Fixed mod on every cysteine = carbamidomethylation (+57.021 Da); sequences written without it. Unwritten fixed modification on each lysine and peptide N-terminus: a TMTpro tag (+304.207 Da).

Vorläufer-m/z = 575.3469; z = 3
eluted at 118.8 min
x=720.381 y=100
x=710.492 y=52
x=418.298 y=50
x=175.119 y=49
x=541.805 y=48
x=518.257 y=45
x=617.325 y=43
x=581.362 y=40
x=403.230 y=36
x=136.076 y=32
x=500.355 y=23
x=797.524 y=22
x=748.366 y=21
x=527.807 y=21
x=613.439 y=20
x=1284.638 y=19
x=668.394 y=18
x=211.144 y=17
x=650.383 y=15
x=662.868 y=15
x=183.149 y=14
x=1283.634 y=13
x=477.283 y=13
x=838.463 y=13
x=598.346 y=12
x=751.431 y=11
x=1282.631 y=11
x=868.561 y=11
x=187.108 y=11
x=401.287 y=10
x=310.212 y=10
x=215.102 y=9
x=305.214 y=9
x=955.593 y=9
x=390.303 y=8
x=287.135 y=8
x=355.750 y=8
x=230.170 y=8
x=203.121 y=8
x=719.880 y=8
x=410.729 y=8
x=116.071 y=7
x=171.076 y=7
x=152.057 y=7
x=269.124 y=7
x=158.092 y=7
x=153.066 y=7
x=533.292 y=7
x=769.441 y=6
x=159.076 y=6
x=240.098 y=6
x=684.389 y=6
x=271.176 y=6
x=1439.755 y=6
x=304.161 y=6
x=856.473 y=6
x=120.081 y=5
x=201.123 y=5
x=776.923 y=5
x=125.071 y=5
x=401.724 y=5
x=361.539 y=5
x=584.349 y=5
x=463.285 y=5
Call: LYSTSASPLVLLR 0.99
Formula: C73[13C]7H135N17[15N]2O22
Error: -0.9 ppm
Explained intensity: 46%
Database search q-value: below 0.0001
From protein: Ubiquinone biosynthesis monooxygenase COQ6, mitochondrial (COQ6, Q9Y2Z9)
Residues: 433-445
Taxon: Homo sapiens
Annotation:
x=720.381 y=100 "?"
x=710.492 y=52 "y6"
x=418.298 y=50 "b1"
x=175.119 y=49 "y1"
x=541.805 y=48 "?"
x=518.257 y=45 "?"
x=617.325 y=43 "?"
x=581.362 y=40 "b2"
x=403.230 y=36 "?"
x=136.076 y=32 "immonium Y"
x=500.355 y=23 "y4"
x=797.524 y=22 "y7"
x=748.366 y=21 "?"
x=527.807 y=21 "?"
x=613.439 y=20 "y5"
x=1284.638 y=19 "?"
x=668.394 y=18 "b3"
x=211.144 y=17 "int. PL"
x=650.383 y=15 "b3-H2O"
x=662.868 y=15 "?"
x=183.149 y=14 "int. PL-CO"
x=1283.634 y=13 "?"
x=477.283 y=13 "?"
x=838.463 y=13 "b5-H2O"
x=598.346 y=12 "?"
x=751.431 y=11 "b4-H2O"
x=1282.631 y=11 "?"
x=868.561 y=11 "y8"
x=187.108 y=11 "?"
x=401.287 y=10 "y3"
x=310.212 y=10 "int. PLV"
x=215.102 y=9 "?"
x=305.214 y=9 "cleaved tag"
x=955.593 y=9 "y9"
x=390.303 y=8 "a1"
x=287.135 y=8 "?"
x=355.750 y=8 "y6(2+)"
x=230.170 y=8 "?"
x=203.121 y=8 "?"
x=719.880 y=8 "?"
x=410.729 y=8 "?"
x=116.071 y=7 "?"
x=171.076 y=7 "?"
x=152.057 y=7 "?"
x=269.124 y=7 "?"
x=158.092 y=7 "y1-NH3"
x=153.066 y=7 "?"
x=533.292 y=7 "?"
x=769.441 y=6 "b4"
x=159.076 y=6 "int. SA"
x=240.098 y=6 "?"
x=684.389 y=6 "?"
x=271.176 y=6 "y2-NH3"
x=1439.755 y=6 "?"
x=304.161 y=6 "?"
x=856.473 y=6 "b5"
x=120.081 y=5 "?"
x=201.123 y=5 "?"
x=776.923 y=5 "?"
x=125.071 y=5 "?"
x=401.724 y=5 "?"
x=361.539 y=5 "?"
x=584.349 y=5 "?"
x=463.285 y=5 "?"
Likely co-fragmented peptide: HRLQNEIEDLMVDVER, 4+, precursor 575.80. Ions: 304.161 y2 | 403.230 y3 | 518.257 y4 | 617.325 y5 | 748.366 y6 | 1439.755 b9

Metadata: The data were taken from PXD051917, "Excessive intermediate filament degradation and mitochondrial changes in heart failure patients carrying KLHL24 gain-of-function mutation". The sample originates from Homo sapiens. The proteins were cleaved with trypsin. Tandem mass spectra were obtained on Orbitrap Exploris 480 by means of HCD fragmentation.